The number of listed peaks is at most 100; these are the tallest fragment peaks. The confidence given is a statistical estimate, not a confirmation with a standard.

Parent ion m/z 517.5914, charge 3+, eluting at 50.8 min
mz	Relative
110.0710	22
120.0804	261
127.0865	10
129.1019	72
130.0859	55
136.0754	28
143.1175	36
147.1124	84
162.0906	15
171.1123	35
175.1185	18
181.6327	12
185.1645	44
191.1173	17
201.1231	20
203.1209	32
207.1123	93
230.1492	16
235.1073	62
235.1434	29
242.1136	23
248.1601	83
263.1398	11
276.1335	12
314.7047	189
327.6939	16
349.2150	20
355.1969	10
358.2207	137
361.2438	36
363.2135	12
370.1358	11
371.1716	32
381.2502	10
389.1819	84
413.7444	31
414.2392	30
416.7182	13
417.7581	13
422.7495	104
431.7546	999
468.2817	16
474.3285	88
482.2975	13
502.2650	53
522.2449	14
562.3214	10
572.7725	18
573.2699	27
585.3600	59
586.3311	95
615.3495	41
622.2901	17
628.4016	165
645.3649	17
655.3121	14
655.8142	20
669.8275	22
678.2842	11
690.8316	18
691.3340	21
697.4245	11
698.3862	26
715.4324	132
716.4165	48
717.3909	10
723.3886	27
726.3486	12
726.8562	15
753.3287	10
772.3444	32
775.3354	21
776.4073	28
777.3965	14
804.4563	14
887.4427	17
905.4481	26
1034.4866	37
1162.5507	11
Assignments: 147.1124 [y1], 645.3649 [y5], 776.4073 [y6], 905.4481 [y7], 1034.4866 [y8], 1162.5507 [y9], 655.3121 [y10²⁺], 690.8316 [y11²⁺], 726.3486 [y12²⁺], 171.1123 [b2], 129.1019 [y1-H2O], 130.0859 [y1-NH3], 887.4427 [y7-H2O], 572.7725 [y9-H2O²⁺], 573.2699 [y9-NH3²⁺], 143.1175 [a2], 120.0804 [imm F], 655.8142 [y10²⁺ isotope], 691.3340 [y11²⁺ isotope], 726.8562 [y12²⁺ isotope]
Hits:
  VAAFQEEMENVRK (confidence 99%)
Modified residues: none | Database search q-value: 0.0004 | Residues the ladder does not order: E9-R12

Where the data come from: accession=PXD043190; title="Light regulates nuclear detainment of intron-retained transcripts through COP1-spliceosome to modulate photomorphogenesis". Taxon: Arabidopsis thaliana. Sample conditions: genotype: DCS3 overexpression (HA tag); treatment: immunoprecipitation bait DCS3 (HA tag). Proteins were cut into peptides with trypsin. For these measurements the instrument was Orbitrap Fusion and fragmentation was done by HCD.